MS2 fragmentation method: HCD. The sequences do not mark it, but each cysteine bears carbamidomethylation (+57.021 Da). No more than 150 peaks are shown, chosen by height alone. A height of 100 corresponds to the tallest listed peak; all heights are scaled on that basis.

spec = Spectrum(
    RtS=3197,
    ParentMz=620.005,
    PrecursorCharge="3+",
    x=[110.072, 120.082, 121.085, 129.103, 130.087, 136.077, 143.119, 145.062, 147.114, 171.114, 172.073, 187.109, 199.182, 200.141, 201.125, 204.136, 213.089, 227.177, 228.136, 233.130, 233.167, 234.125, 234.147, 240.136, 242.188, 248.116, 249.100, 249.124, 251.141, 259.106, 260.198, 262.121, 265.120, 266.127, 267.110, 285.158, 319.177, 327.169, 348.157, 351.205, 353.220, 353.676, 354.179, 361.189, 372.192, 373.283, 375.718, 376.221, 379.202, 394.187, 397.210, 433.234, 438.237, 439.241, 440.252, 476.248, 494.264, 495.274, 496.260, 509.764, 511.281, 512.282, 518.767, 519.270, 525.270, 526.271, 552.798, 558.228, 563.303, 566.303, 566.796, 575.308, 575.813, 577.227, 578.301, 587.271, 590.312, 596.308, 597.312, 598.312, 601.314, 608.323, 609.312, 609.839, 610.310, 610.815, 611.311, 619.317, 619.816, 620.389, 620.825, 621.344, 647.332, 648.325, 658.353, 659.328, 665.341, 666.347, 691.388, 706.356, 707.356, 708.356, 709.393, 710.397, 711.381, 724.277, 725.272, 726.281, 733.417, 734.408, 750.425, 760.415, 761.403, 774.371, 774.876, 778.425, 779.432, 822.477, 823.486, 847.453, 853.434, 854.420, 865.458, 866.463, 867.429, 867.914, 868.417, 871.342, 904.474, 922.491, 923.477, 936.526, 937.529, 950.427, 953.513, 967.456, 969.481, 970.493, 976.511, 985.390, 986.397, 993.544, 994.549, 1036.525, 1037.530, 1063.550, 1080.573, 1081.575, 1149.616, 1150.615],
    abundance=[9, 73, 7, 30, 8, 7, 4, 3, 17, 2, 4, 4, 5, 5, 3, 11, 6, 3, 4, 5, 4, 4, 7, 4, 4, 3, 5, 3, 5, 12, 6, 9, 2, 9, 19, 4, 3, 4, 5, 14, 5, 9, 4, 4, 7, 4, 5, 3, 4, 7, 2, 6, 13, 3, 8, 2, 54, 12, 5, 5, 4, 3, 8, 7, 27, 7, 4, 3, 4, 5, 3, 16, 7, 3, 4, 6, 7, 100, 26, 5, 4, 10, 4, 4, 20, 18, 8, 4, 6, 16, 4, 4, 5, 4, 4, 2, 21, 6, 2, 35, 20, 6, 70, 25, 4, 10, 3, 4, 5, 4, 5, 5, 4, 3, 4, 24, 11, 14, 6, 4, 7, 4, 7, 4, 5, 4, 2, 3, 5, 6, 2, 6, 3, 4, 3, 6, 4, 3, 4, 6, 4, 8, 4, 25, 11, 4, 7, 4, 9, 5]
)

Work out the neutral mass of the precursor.
The m/z less the proton mass (1.00728), all multiplied by 3, is 1856.993 Da.

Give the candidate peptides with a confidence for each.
{"GAHQTLGLSGNLIASSFGK": 0.99}

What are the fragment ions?
imm. H (110.072); imm. F (120.082); imm. F iso1 (121.085); y1-H2O+ (129.103); y1-NH3+ (130.087); int LG-CO (143.119); int SG (145.062); y1+ (147.114); int LG (171.114); int GN (172.073); y2-NH3+ (187.109); int LI-CO (199.182); int NL-CO (200.141); int LS (201.125); y2+ (204.136); int LI (227.177); int NL (228.136); int SGN (259.106); b3+ (266.127); int GNL (285.158); y3+ (351.205); int LSGN (372.192); b4+ (394.187); b9++ (433.234); y4+ (438.237); y4+ iso1 (439.241); b11-H2O++ (509.764); b11++ (518.767); b11++ iso1 (519.270); y5+ (525.270); y5+ iso1 (526.271); b12-H2O++ (566.303); b12-NH3++ (566.796); b12++ (575.308); b12++ iso1 (575.813); y6-H2O+ (578.301); b6-H2O+ (590.312); y6+ (596.308); y6+ iso1 (597.312); y6+ iso2 (598.312); b6+ (608.323); b7-H2O+ (647.332); b7+ (665.341); b7+ iso1 (666.347); y7-H2O+ (691.388); y7+ (709.393); y7+ iso1 (710.397); b8-H2O+ (760.415); b8-NH3+ (761.403); b8+ (778.425); b8+ iso1 (779.432); y8+ (822.477); y8+ iso1 (823.486); b9-H2O+ (847.453); b9+ (865.458); b9+ iso1 (866.463); b10-H2O+ (904.474); y9+ (936.526); y9+ iso1 (937.529); y10-NH3+ (976.511); y10+ (993.544); y10+ iso1 (994.549); b11+ (1036.525); b11+ iso1 (1037.530); y11-NH3+ (1063.550); y11+ (1080.573); y11+ iso1 (1081.575); b12+ (1149.616); b12+ iso1 (1150.615)

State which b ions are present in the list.
b3, b4, b6, b7, b8, b9, b11 and b12.